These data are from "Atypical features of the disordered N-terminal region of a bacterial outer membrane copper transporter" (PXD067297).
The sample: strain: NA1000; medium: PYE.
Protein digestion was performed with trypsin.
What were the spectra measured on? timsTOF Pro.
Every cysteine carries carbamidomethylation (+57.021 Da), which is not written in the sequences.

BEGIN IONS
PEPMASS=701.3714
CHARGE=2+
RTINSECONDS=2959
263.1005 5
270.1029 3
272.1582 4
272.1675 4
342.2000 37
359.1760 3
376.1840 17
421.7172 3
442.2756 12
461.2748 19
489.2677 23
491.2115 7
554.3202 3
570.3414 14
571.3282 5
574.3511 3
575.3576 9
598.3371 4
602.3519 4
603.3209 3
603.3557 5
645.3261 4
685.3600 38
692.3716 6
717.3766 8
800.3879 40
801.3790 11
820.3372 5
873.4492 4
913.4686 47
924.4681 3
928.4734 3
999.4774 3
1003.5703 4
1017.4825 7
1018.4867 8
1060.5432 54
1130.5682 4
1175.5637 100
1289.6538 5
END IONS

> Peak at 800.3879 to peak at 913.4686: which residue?
The observed gap, 113.0807, agrees with the residue mass of leucine or isoleucine (L/I), 113.0841.

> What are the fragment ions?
{"263.1005": "internal-DF", "272.1675": "y2", "342.2000": "b3", "376.1840": "internal-LDF", "442.2756": "y4", "461.2748": "a4", "489.2677": "b4", "491.2115": "internal-DFLD", "602.3519": "b5", "685.3600": "y6", "717.3766": "b6", "800.3879": "y7", "913.4686": "y8", "999.4774": "b9-H2O", "1017.4825": "b9", "1018.4867": "b9 M+1", "1060.5432": "y9", "1130.5682": "b10", "1175.5637": "y10"}

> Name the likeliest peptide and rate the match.
ILDFLDDQGLPR
Assignment confidence: 99%
Not ruled out: nothing close

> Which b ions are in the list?
b3, b4, b5, b6, b9 and b10.

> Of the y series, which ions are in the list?
y2, y4, y6, y7, y8, y9 and y10.

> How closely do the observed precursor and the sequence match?
Expected m/z 701.3723; deviation -1.2 ppm.

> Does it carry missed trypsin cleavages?
No missed cleavages.